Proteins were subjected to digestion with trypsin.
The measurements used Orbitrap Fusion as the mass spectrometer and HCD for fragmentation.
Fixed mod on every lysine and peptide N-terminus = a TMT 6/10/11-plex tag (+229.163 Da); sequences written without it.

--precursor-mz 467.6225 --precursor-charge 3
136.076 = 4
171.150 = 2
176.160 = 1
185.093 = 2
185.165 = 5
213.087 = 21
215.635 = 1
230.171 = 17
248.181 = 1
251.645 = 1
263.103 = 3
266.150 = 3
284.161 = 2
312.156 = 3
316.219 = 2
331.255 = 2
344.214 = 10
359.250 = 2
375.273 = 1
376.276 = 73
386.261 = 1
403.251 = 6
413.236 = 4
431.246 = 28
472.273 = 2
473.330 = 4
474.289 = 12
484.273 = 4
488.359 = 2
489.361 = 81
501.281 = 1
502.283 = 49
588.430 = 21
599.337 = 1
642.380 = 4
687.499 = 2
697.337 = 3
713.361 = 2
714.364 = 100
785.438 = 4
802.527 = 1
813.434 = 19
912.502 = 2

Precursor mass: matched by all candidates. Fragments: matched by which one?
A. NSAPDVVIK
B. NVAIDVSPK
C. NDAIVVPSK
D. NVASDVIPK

A, peptide NSAPDVVIK. For the b and y ions, the match counts are 12 for A, 3 for B, 2 for C and 3 for D.

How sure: 0.99
Assignments: y1 376.276, y2 489.361, y3 588.430, y4 687.499, y5 802.527, b1 344.214, b2 431.246, b3 502.283, b4 599.337, b5 714.364, b6 813.434, b7 912.502, y1-NH3 359.250, b2-H2O 413.236, b3-H2O 484.273, b5-NH3 697.337, a1 316.219, a2 403.251, a3 474.289, a6 785.438, internal PD-CO 185.093, internal PD 213.087, internal PDV 312.156, whole tag 230.171